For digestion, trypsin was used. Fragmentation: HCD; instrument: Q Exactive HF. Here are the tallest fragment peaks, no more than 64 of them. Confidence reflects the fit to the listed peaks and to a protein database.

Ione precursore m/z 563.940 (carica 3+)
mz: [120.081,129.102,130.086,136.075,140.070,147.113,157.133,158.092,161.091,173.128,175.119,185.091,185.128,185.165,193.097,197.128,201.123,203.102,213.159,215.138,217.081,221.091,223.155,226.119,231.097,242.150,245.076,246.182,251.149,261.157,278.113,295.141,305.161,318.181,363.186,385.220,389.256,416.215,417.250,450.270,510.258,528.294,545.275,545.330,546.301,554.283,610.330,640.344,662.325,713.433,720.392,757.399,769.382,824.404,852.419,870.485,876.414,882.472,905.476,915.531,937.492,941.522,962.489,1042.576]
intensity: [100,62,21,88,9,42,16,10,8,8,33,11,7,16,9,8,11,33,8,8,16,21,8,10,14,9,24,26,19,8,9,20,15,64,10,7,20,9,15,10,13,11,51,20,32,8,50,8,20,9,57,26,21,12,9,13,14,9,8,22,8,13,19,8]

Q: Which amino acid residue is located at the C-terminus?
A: It is lysine (K).

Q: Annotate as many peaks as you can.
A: y1 +K = 147.113; y3 +TH = 385.220; y5 +PQ = 610.330; y6 +F = 757.399; y7 +L = 870.485; y8 +A = 941.522; y9 +T = 1042.576; b2 +TE = 231.097; y1-H2O = 129.102; y1-NH3 = 130.086; a2 = 203.102; imm. F = 120.081

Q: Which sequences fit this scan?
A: TEGDSSATALFPQTHK
Confidence in the match: confident
Not ruled out: none in contention

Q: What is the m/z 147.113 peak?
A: Assignment for m/z 147.113: y1, i.e. the last residue (K), charge 1+.

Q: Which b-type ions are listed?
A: b2.